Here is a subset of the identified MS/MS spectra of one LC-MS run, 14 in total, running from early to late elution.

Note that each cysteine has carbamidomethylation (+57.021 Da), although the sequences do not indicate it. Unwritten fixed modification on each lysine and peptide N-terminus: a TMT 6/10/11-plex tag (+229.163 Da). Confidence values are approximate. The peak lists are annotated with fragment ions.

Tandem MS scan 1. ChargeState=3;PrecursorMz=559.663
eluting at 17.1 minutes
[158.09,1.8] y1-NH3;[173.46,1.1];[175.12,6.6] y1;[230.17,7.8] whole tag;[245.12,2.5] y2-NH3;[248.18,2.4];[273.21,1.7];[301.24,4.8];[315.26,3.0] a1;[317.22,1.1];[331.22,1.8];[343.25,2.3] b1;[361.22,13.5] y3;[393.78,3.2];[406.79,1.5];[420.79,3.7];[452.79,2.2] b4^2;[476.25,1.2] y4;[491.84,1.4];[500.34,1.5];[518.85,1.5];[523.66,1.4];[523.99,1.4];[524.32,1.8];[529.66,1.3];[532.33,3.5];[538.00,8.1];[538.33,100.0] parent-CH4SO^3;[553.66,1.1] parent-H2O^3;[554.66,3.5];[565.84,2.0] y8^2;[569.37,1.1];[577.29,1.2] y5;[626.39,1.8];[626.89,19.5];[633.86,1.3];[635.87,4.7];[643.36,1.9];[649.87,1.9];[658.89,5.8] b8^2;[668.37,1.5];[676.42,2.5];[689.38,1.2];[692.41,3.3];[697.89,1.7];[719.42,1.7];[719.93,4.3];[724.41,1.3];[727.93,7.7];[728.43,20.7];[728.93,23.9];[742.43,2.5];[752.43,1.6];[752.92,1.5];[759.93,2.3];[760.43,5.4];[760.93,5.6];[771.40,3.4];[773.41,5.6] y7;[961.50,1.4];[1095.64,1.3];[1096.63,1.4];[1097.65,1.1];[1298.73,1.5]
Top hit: LGM[Oxidation]KPVTDVSR (99%)
Mods: oxidation on M3
Elemental formula: C67[13C]8H131N17[15N]2O21S
Monoisotopic mass: 1675.9697 Da
Observed mass: 1675.967 Da

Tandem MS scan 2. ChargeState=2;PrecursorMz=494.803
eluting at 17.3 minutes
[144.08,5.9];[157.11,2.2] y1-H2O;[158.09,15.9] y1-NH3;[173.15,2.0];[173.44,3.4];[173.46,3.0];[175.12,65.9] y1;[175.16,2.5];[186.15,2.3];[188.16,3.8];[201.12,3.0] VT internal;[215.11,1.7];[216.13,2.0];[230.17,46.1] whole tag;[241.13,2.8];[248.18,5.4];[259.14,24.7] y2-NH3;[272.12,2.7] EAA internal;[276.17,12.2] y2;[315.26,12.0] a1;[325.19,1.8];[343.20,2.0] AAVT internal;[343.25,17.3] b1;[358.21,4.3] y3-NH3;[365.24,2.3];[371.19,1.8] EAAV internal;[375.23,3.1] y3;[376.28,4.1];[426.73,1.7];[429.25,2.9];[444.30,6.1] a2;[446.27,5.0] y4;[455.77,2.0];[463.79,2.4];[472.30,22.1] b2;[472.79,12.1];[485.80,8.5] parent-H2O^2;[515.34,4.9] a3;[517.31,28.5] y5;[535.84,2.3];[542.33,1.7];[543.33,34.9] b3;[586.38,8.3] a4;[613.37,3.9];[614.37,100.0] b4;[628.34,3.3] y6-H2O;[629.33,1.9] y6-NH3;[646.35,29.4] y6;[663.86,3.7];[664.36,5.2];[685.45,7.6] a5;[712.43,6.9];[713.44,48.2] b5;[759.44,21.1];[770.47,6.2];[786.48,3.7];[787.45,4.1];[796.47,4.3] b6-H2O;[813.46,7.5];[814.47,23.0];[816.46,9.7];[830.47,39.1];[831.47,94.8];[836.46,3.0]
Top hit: LEAAVTR (99%)
Mods: only the fixed ones
Elemental formula: C40[13C]4H78N11[15N]O13
Monoisotopic mass: 987.5916 Da
Observed mass: 987.591 Da

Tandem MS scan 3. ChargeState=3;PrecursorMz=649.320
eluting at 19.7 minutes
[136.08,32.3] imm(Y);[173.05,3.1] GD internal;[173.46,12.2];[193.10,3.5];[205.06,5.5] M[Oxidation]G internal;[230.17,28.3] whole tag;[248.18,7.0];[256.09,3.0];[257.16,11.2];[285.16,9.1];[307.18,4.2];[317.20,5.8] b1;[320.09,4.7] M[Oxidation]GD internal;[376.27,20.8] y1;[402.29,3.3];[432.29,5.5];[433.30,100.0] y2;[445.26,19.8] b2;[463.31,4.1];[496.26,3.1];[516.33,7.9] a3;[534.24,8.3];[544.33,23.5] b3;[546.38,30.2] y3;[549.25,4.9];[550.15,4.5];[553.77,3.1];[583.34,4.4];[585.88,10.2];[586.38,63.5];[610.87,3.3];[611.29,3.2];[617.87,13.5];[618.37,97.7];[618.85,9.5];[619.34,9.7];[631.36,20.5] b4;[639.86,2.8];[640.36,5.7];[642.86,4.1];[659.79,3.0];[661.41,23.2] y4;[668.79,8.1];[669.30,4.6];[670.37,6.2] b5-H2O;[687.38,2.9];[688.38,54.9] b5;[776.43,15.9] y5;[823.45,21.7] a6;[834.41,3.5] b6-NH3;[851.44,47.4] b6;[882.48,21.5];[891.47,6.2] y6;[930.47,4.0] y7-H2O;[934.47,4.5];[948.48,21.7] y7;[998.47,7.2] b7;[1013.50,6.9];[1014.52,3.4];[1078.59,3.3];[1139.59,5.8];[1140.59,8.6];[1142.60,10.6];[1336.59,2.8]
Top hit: SQVSGYM[Oxidation]GDDDLGK (90%)
Mods: oxidation on M7
Elemental formula: C76[13C]8H134N18[15N]2O30S
Monoisotopic mass: 1944.9505 Da
Observed mass: 1944.938 Da

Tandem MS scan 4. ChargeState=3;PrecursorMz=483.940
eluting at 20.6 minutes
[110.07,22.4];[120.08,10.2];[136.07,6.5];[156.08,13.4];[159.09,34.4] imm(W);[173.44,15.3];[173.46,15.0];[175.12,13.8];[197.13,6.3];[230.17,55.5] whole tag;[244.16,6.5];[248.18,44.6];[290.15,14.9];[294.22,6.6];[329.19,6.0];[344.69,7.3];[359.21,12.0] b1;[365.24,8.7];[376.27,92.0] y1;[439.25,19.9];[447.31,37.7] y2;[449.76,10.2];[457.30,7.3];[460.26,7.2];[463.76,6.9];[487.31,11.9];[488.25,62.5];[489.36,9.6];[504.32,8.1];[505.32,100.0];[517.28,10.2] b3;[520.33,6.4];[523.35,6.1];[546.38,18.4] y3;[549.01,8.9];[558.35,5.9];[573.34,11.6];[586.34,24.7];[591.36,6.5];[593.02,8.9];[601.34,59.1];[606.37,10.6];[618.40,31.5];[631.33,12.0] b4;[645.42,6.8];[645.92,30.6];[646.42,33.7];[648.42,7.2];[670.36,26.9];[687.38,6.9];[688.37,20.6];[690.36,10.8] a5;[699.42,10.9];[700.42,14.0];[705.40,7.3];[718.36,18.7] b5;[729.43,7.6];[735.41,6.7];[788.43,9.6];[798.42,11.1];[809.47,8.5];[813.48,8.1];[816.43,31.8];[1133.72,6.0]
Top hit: EASNSWVAK (99%)
Mods: only the fixed ones
Elemental formula: C59[13C]8H106N14[15N]2O19
Monoisotopic mass: 1448.8029 Da
Observed mass: 1448.798 Da

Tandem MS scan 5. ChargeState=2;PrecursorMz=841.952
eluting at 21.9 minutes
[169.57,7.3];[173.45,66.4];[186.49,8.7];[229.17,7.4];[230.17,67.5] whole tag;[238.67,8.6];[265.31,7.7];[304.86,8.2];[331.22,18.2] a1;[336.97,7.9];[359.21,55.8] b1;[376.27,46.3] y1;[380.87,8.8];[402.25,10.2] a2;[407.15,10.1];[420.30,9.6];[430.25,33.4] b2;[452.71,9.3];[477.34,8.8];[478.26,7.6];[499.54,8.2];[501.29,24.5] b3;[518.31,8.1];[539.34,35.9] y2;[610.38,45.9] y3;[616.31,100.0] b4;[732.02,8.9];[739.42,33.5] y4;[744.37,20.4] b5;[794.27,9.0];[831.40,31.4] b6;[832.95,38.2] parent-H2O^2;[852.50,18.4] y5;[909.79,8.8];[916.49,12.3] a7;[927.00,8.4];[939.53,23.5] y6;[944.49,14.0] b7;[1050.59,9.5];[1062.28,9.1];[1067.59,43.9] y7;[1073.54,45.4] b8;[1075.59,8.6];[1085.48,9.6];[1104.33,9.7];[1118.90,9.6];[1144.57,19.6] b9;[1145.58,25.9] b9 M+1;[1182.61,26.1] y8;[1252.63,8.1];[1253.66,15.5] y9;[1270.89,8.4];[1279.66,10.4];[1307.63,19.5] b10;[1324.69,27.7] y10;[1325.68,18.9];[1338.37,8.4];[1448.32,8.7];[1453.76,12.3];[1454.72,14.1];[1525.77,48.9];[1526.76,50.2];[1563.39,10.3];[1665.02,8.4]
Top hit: EAADQSLEAYK (99%)
Mods: only the fixed ones
Elemental formula: C68[13C]8H121N15[15N]2O25
Monoisotopic mass: 1681.8929 Da
Observed mass: 1681.889 Da

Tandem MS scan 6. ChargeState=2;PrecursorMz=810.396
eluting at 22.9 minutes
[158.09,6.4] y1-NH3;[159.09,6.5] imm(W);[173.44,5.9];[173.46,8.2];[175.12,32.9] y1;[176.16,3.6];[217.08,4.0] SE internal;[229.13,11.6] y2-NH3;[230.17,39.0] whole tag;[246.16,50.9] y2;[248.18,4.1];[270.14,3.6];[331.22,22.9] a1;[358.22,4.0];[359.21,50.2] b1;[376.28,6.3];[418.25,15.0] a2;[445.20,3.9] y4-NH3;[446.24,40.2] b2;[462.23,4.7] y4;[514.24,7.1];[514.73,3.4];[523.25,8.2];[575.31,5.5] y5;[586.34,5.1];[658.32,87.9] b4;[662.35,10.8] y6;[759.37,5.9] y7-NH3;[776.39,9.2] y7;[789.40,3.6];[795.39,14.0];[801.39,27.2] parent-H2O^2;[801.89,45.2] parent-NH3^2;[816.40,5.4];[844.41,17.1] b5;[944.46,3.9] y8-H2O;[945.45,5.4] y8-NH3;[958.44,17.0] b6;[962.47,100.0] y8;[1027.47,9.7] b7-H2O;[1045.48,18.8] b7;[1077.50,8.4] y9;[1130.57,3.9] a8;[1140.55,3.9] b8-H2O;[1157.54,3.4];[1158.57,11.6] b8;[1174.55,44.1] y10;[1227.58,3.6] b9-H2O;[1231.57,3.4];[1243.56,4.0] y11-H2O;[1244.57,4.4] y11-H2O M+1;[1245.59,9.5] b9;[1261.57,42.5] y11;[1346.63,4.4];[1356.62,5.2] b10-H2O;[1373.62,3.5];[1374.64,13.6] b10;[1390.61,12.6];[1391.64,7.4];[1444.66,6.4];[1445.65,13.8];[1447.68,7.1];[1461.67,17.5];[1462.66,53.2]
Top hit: ESPDWNSLSEAR (99%)
Mods: only the fixed ones
Elemental formula: C66[13C]4H107N18[15N]O25
Monoisotopic mass: 1618.7790 Da
Observed mass: 1618.777 Da

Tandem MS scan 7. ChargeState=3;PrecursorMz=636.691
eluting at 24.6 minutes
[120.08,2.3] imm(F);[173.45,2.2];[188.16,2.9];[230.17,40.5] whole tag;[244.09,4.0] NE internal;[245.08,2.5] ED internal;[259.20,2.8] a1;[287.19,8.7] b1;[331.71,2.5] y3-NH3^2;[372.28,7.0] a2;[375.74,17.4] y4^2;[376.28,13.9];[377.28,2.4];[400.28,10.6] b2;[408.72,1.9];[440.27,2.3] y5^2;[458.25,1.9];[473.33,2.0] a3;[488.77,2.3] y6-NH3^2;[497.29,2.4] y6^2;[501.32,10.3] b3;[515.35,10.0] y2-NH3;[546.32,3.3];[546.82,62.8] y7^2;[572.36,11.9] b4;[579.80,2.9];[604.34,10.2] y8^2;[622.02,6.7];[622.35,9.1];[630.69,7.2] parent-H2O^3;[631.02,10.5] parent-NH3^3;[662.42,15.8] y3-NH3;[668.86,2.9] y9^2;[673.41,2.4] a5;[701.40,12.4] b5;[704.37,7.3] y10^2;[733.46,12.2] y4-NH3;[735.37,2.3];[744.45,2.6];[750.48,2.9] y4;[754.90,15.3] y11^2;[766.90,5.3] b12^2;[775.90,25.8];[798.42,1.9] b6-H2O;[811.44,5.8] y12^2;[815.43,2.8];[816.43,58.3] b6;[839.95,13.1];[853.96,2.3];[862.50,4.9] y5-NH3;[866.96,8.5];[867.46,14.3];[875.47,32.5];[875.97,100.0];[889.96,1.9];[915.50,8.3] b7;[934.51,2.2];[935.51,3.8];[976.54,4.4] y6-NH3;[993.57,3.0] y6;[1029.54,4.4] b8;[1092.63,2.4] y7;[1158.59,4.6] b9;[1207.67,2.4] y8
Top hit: GLTAEDVNEAFRK (99%)
Mods: only the fixed ones
Elemental formula: C78[13C]8H140N20[15N]2O26
Monoisotopic mass: 1907.0518 Da
Observed mass: 1907.051 Da

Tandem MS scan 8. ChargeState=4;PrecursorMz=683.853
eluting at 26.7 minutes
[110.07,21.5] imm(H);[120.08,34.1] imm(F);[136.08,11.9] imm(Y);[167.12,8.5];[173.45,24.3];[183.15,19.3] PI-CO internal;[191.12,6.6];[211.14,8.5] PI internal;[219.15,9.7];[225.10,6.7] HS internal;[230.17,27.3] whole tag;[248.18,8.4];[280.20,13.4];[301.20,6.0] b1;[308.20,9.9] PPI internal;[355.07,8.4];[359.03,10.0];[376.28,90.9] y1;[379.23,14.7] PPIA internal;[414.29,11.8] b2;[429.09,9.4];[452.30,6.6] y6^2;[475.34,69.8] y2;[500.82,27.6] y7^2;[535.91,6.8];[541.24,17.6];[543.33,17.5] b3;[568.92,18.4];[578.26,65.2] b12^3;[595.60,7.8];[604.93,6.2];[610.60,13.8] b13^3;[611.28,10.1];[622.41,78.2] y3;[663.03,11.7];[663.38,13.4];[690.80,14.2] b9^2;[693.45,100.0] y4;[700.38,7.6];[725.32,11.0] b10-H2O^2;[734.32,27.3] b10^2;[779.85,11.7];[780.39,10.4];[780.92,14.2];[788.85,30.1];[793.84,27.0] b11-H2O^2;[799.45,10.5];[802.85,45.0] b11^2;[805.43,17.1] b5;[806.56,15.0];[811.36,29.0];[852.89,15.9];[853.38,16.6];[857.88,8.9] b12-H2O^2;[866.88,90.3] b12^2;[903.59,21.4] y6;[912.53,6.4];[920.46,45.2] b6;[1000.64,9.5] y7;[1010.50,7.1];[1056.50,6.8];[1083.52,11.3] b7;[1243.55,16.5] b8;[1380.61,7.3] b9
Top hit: AIEFDDYCHSHQPPIAFVK (99%)
Mods: only the fixed ones
Elemental formula: C120[13C]8H188N28[15N]2O34S
Monoisotopic mass: 2731.3834 Da
Observed mass: 2731.383 Da

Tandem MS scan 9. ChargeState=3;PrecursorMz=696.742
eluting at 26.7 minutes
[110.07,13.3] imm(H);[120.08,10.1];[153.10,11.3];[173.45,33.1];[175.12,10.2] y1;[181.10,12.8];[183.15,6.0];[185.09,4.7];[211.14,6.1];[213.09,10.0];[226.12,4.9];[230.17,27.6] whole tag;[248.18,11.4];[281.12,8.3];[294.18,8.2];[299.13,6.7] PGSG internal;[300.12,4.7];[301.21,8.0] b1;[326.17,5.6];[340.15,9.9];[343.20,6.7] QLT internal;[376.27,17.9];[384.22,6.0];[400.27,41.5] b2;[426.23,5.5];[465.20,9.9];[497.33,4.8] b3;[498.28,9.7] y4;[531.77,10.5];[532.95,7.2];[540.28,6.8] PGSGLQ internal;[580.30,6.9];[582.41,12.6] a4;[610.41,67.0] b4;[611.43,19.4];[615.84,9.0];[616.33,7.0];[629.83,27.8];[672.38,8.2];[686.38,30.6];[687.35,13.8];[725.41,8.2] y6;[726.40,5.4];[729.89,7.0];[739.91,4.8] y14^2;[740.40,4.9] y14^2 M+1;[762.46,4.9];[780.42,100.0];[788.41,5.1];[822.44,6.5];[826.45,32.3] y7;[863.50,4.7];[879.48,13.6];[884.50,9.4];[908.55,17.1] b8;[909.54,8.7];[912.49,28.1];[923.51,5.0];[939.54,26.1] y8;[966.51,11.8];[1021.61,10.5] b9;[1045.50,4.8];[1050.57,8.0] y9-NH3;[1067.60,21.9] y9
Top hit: AVPIPGSGLQLTNISHVR (99%)
Mods: only the fixed ones
Elemental formula: C90[13C]4H159N26[15N]O26
Monoisotopic mass: 2087.2054 Da
Observed mass: 2087.204 Da

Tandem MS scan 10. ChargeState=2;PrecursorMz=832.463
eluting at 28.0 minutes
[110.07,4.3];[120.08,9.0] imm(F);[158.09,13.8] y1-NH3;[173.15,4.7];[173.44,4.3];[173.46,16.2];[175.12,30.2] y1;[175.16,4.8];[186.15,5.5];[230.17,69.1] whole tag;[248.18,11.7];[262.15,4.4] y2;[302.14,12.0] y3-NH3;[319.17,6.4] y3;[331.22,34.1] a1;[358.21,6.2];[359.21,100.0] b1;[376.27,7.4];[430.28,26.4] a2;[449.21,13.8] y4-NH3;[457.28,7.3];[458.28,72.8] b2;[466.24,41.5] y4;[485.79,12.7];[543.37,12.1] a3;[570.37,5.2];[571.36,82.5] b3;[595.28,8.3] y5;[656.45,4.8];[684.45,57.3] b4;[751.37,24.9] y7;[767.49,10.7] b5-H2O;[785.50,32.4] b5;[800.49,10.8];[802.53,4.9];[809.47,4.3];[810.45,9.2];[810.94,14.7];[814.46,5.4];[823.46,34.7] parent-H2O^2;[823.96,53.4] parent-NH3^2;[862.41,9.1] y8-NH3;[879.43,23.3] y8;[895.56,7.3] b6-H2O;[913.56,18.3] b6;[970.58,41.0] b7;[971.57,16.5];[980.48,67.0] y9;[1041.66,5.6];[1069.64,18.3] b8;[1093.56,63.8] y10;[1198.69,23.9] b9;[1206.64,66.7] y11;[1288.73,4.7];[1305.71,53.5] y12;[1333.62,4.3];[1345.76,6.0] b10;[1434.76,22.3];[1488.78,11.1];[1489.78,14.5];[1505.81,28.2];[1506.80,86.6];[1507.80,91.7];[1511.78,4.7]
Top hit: EVLLTQGVEFGSR (99%)
Mods: only the fixed ones
Elemental formula: C71[13C]4H123N18[15N]O23
Monoisotopic mass: 1662.9144 Da
Protein match: Trans-cinnamate 4-monooxygenase (CYP73A5, P92994)
Observed mass: 1662.911 Da

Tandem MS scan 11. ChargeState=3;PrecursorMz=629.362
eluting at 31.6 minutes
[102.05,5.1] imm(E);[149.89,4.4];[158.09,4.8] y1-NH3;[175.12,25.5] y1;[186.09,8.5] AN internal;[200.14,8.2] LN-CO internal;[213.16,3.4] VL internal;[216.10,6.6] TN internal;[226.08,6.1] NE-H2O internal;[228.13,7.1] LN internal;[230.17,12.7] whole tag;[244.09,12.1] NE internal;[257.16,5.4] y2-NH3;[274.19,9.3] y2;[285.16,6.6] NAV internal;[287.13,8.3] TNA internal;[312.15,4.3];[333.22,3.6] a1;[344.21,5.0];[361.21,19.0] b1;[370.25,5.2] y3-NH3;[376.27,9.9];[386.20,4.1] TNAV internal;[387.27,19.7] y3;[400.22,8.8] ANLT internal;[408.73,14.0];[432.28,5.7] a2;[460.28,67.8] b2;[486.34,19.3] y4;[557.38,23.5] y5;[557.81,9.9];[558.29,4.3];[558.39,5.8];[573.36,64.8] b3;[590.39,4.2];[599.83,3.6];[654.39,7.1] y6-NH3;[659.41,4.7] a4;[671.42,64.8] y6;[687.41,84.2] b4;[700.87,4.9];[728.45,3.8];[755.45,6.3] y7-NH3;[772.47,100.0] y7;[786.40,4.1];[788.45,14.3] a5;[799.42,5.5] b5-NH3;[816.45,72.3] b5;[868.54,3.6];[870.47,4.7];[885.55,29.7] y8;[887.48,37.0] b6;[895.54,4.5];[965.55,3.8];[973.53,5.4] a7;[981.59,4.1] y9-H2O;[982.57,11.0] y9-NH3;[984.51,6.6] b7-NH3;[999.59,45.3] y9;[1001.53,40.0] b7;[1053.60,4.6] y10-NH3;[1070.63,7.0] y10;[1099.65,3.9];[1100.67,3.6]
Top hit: MVLNEANLTNAVLVR (99%)
Mods: only the fixed ones
Elemental formula: C79[13C]4H145N22[15N]O24S
Monoisotopic mass: 1885.0658 Da
Observed mass: 1885.064 Da

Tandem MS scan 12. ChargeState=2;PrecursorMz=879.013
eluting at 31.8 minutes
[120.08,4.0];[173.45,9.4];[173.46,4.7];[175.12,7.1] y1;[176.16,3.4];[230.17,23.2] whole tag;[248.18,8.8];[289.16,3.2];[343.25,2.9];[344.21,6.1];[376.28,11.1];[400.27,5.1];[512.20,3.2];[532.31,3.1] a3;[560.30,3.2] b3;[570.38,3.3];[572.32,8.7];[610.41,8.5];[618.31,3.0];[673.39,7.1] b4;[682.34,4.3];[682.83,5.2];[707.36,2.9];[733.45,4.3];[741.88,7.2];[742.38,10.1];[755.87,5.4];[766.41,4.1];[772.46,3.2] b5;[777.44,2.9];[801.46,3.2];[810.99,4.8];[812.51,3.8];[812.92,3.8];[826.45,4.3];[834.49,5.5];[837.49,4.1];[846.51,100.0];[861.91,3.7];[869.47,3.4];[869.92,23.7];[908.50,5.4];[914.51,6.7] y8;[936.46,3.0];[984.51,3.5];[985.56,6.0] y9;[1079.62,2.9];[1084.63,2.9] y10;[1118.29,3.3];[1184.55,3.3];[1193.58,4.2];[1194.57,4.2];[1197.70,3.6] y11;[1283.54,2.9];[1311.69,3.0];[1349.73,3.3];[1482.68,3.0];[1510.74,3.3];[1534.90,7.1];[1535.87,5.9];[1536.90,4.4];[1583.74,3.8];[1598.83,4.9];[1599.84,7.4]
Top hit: GCILVASSPEILLR (90%)
Mods: only the fixed ones
Elemental formula: C75[13C]4H138N19[15N]O22S
Monoisotopic mass: 1756.0120 Da
Observed mass: 1756.011 Da

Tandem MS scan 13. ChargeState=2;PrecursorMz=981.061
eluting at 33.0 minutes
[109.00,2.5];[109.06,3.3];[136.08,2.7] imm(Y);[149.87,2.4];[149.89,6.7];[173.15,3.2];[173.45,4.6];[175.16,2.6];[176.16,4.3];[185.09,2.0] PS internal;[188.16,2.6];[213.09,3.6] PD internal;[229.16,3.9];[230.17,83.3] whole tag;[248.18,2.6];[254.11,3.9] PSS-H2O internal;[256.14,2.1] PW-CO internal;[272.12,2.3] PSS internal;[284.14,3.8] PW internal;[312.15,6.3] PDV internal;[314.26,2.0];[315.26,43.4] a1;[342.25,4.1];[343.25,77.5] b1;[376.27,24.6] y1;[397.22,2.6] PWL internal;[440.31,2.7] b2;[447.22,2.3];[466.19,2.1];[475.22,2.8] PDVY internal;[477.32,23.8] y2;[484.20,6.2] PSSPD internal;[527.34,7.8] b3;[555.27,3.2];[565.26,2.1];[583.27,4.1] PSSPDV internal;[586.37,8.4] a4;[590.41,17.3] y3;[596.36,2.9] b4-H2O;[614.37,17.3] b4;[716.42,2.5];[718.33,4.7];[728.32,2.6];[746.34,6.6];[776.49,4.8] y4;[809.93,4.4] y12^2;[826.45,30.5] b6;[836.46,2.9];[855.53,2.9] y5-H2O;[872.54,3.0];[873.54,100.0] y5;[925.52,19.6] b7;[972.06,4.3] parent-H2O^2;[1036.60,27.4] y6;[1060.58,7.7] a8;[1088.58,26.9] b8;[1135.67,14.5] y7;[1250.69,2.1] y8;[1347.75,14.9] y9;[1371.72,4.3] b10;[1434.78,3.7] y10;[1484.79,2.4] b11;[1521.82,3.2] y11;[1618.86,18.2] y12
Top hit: LPSSPDVYPWLTK (99%)
Mods: only the fixed ones
Elemental formula: C88[13C]8H147N17[15N]2O24
Monoisotopic mass: 1960.1075 Da
Observed mass: 1960.107 Da

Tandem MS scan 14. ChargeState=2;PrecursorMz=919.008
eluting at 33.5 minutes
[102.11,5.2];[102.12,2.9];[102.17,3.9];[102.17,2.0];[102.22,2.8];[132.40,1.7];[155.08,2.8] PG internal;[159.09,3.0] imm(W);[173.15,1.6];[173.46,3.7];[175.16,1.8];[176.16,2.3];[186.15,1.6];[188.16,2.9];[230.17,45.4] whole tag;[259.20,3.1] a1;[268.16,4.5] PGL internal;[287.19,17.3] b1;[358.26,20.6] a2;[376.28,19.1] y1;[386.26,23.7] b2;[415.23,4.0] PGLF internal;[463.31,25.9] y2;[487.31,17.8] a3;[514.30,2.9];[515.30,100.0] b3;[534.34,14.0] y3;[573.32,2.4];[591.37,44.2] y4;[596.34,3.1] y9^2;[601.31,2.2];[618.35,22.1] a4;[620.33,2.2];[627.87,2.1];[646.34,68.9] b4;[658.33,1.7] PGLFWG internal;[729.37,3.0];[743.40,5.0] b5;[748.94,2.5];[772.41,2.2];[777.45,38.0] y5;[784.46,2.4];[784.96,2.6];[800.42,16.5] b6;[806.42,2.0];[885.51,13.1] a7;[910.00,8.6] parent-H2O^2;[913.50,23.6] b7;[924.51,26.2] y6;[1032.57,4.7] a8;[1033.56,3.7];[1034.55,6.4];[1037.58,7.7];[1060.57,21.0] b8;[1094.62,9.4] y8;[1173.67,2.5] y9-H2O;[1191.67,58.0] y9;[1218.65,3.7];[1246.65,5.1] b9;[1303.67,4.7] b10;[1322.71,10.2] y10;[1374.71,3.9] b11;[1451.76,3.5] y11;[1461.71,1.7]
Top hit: GVEMPGLFWGASK (99%)
Mods: only the fixed ones
Elemental formula: C80[13C]8H135N17[15N]2O21S
Monoisotopic mass: 1836.0010 Da
Observed mass: 1836.001 Da

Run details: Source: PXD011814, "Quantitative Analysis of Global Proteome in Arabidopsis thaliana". This one is from Arabidopsis thaliana. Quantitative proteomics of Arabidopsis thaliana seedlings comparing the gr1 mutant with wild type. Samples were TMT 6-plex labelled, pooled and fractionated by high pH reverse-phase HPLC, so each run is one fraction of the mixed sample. Experimental condition: material: seedling. Proteins were subjected to digestion with trypsin. MS instrument: Q Exactive | fragmentation: HCD.